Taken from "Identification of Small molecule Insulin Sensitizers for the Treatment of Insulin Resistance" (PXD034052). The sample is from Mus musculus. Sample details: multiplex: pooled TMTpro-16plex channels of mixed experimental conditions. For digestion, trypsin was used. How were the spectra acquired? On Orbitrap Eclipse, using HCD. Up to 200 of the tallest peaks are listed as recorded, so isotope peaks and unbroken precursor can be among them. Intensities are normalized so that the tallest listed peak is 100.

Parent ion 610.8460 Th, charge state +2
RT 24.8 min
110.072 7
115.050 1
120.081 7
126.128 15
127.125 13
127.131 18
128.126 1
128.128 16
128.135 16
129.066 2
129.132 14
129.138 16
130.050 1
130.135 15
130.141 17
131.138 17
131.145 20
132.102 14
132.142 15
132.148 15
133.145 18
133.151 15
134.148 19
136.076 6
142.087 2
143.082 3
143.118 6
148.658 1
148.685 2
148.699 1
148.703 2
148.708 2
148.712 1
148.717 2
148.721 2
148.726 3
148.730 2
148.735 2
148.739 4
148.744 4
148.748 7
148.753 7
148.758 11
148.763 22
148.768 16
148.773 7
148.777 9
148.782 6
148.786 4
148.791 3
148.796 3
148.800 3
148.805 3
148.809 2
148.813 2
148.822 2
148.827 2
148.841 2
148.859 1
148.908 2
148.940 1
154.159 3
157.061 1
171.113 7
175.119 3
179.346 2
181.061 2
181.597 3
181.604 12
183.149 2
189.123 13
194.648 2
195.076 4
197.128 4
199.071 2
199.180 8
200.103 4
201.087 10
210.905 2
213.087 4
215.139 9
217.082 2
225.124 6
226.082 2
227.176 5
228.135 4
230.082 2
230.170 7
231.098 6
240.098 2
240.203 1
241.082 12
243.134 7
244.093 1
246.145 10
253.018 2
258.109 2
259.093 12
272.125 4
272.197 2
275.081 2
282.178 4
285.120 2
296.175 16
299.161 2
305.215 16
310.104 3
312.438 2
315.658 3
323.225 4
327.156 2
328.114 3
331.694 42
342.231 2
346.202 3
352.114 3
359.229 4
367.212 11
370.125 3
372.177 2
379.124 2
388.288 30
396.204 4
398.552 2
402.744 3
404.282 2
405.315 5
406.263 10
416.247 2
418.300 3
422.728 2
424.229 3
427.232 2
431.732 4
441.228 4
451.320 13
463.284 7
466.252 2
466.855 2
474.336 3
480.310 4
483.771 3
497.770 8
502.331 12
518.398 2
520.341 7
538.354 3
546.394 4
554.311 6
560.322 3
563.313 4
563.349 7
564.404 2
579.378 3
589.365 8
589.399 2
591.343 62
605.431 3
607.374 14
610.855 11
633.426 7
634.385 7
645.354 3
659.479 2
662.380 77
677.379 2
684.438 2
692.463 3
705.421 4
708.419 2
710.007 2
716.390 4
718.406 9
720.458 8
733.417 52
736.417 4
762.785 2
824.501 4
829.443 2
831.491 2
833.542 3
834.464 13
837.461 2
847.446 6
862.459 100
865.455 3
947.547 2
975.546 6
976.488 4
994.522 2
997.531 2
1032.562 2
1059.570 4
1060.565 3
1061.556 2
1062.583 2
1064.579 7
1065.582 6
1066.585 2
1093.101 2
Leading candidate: (+304.21)-TGQAAELGGL, 0.99
PTMs: a TMTpro tag on the N-terminus
Chemical formula: C46[13C]7H90N12[15N]2O18
Precursor mass error: +3.4 ppm
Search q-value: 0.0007
Precursor neutral mass: 1219.677 Da
Peptide ends: one end was not made by the enzyme
Residues the ladder does not order: G9-L10
Annotation: 126.128: reporter ion, 127.125: reporter ion, 127.131: reporter ion, 128.126: reporter ion, 128.128: reporter ion, 128.135: reporter ion, 129.132: reporter ion, 129.138: reporter ion, 130.135: reporter ion, 130.141: reporter ion, 131.138: reporter ion, 131.145: reporter ion, 132.142: reporter ion, 132.148: reporter ion, 133.145: reporter ion, 133.151: reporter ion, 134.148: reporter ion, 171.113: y2-H2O, 189.123: y2, 228.135: y3-H2O, 246.145: y3, 272.125: int. AAE, 305.215: whole tag, 359.229: y4, 406.263: b1, 463.284: b2, 563.349: a3, 591.343: b3, 634.385: a4, 645.354: b4-NH3, 662.380: b4, 705.421: a5, 716.390: b5-NH3, 733.417: b5, 834.464: a6, 862.459: b6, 947.547: a7, 975.546: b7, 1032.562: b8